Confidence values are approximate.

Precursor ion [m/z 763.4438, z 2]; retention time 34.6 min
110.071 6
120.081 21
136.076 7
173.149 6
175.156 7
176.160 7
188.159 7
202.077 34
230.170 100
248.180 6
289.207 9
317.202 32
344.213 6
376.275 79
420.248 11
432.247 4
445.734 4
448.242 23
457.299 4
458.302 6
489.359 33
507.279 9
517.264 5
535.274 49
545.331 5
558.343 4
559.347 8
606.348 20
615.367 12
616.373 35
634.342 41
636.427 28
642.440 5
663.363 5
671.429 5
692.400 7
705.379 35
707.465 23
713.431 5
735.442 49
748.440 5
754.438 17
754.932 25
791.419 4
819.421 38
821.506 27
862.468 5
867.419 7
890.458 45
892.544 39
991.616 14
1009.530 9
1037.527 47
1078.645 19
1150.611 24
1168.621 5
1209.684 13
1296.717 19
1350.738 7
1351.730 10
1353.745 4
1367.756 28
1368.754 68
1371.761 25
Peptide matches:
* [TMT6plex]-SMSVANAFIK[TMT6plex], high
Mods: a TMT 6/10/11-plex tag on the N-terminus and a TMT 6/10/11-plex tag on K10
Intensity explained: 66%
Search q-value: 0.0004
Residues whose order the peaks leave open: none
Peak annotations: 120.081 imm. F, 230.170 whole tag, 289.207 a1, 317.202 b1, 376.275 y1, 420.248 a2, 448.242 b2, 489.359 y2, 507.279 a3, 517.264 b3-H2O, 535.274 b3, 606.348 a4, 634.342 b4, 636.427 y3, 705.379 b5, 707.465 y4, 754.438 parent-H2O(2+), 754.932 parent-NH3(2+), 819.421 b6, 821.506 y5, 862.468 a7, 890.458 b7, 892.544 y6, 991.616 y7, 1009.530 a8, 1037.527 b8, 1078.645 y8, 1150.611 b9, 1209.684 y9

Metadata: The sample analysed here came from Chryseobacterium sp. P567. Digestion protease: trypsin. These are HCD spectra acquired on Orbitrap Exploris 480.